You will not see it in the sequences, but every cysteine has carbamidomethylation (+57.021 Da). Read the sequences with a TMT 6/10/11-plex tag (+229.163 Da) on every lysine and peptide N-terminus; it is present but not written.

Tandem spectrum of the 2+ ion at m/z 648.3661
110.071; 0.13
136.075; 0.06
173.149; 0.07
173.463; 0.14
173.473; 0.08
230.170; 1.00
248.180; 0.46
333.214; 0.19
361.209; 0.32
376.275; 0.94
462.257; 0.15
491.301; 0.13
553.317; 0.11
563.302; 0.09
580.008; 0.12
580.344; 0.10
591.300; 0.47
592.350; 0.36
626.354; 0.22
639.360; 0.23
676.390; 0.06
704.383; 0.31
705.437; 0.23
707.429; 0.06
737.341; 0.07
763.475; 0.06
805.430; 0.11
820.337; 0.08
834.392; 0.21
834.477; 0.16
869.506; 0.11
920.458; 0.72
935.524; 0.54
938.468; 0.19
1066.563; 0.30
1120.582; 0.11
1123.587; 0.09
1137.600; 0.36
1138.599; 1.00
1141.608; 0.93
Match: MTEITDK (confidence 99%)
PTMs: only the fixed ones | Calculated monoisotopic mass: 1294.7208 Da | Precursor error: -2.5 ppm | Cleavages seen: 6 of 6 | Protein: RuvB-like helicase (CTHT_0006820, G0RYI5) | Position in protein: 269-275
Matched peaks:
230.170 whole tag
376.275 y1
920.458 b6
935.524 y6
591.300 b3
592.350 y3
361.209 b1
704.383 b4
705.437 y4
639.360 p-H2O²⁺
333.214 a1
834.477 y5
462.257 b2
491.301 y2
805.430 b5
563.302 a3
676.390 a4

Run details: The sample under study is from Thermochaetoides thermophila. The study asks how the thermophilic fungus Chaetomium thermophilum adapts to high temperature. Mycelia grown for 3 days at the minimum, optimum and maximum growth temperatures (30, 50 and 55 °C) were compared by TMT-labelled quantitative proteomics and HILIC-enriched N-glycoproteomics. The sample: strain: CGMCC 3.17990; material: mycelium; medium: CCM medium; time: 3 days growth; temperature: 30, 50 and 55 °C mixed in one TMT set; fraction: 13. Proteins were cut into peptides with trypsin. Instrument: Q Exactive Plus (fragmentation by HCD).